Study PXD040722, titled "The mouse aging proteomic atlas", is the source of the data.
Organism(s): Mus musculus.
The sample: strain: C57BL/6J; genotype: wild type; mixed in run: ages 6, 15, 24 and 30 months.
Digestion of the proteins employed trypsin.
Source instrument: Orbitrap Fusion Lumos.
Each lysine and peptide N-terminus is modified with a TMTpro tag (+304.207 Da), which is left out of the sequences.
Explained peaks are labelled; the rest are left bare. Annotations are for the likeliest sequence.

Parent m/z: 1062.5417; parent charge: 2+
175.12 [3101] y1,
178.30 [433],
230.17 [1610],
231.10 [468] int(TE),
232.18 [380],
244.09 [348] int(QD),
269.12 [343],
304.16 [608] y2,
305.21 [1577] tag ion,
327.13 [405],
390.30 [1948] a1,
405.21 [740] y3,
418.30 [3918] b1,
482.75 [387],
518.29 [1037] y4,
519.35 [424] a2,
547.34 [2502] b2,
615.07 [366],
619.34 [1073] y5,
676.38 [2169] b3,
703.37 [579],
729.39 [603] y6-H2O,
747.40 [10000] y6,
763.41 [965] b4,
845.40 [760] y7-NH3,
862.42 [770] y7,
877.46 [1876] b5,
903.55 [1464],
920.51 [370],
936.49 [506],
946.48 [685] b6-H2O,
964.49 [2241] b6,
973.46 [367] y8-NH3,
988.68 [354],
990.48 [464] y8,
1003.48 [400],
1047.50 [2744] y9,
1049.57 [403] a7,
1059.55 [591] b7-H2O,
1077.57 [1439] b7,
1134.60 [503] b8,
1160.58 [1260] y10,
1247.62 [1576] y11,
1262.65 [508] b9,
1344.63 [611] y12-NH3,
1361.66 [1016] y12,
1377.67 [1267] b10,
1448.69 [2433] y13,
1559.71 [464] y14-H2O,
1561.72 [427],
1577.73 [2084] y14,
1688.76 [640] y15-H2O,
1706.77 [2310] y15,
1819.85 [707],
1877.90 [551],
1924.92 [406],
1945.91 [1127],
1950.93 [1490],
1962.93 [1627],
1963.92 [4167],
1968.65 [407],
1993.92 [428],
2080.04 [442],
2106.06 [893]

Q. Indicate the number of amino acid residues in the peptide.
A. The peptide has 16 residues.

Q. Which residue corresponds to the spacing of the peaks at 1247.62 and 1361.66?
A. gap=114.04; residue=asparagine (N); residue mass=114.04

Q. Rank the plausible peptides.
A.
1. LEESNSIGQDQTLTER [very high, 99%]

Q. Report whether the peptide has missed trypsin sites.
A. Missed sites: 0.